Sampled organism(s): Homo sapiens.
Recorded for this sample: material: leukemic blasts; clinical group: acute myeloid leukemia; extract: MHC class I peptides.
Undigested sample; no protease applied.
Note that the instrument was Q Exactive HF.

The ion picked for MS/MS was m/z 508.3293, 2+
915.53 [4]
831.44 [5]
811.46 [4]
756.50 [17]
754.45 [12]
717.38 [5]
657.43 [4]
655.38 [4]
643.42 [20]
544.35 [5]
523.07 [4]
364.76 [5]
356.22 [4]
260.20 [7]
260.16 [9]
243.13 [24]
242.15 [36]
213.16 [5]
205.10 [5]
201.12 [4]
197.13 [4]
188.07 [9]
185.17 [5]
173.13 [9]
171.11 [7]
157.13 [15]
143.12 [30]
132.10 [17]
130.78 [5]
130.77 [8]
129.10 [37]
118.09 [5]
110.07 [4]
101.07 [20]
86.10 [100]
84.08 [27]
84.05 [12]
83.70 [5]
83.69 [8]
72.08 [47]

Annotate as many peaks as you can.
  72.08 V immonium
  84.05 Q-NH3 immonium
  84.08 K-NH3 immonium
  86.10 L/I immonium
  101.07 Q immonium
  132.10 y1
  185.17 VL-CO internal
  213.16 VL internal
  242.15 y2-H2O
  243.13 y2-NH3
  260.16 y2
  356.22 y3-NH3
  544.35 b5
  643.42 b6
  756.50 b7

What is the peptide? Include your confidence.
KTKSVVLQL - very high, 99%

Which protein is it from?
Elongator complex protein 1 (ELP1, O95163), residues 565 to 573.

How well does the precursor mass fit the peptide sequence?
Taking 508.3291 as the calculated m/z, the error equals +0.3 ppm.